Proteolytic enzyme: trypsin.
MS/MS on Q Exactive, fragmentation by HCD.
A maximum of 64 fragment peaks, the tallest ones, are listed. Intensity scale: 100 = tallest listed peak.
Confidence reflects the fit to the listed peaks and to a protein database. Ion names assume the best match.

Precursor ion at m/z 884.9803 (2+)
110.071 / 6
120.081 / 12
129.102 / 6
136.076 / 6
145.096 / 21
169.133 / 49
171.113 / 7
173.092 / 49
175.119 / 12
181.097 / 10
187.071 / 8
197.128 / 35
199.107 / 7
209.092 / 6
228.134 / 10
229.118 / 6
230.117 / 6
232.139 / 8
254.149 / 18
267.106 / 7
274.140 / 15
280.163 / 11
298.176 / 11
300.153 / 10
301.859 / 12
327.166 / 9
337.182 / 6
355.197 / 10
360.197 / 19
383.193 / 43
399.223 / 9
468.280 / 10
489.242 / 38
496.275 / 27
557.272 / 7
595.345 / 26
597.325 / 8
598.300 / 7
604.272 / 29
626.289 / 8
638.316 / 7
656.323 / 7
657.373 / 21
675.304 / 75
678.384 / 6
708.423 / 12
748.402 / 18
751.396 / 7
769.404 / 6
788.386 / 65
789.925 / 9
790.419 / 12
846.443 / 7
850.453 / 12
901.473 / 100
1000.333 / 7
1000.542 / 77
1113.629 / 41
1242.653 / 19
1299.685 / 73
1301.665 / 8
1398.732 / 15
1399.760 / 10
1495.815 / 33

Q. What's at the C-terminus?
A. Arginine [R].

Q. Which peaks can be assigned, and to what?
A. 145.10 -> a2, 169.13 -> internal PV-CO, 171.11 -> internal TP-CO, 173.09 -> b2, 175.12 -> y1, 181.10 -> internal TP-H2O, 187.07 -> internal GE, 197.13 -> internal PV, 199.11 -> internal TP, 232.14 -> y2, 254.15 -> internal PVG, 274.14 -> b3, 280.16 -> internal TPV-H2O, 298.18 -> internal TPV, 300.15 -> internal GEL, 355.20 -> internal TPVG, 360.20 -> y3, 383.19 -> internal PVGE, 399.22 -> internal VGEL, 489.24 -> y4, 496.28 -> internal PVGEL, 595.35 -> internal PVGELV, 604.27 -> y5, 638.32 -> b7-H2O, 656.32 -> b7, 675.30 -> y6, 748.40 -> y14^2, 751.40 -> b8-H2O, 769.40 -> b8, 788.39 -> y7, 789.93 -> y15-H2O^2, 790.42 -> y15-NH3^2, 850.45 -> b9-H2O, 901.47 -> y8, 1000.54 -> y9, 1113.63 -> y10, 1242.65 -> y11, 1299.69 -> y12, 1398.73 -> y13, 1495.82 -> y14

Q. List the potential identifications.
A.
1. TATPVGELVLIADEQGR - 0.99

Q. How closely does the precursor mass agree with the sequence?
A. Calculated m/z: 884.9756; error: +5.3 ppm.

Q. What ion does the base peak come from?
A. For m/z 901.473, the assignment is y8: the last 8 residues (LIADEQGR), charge 1+.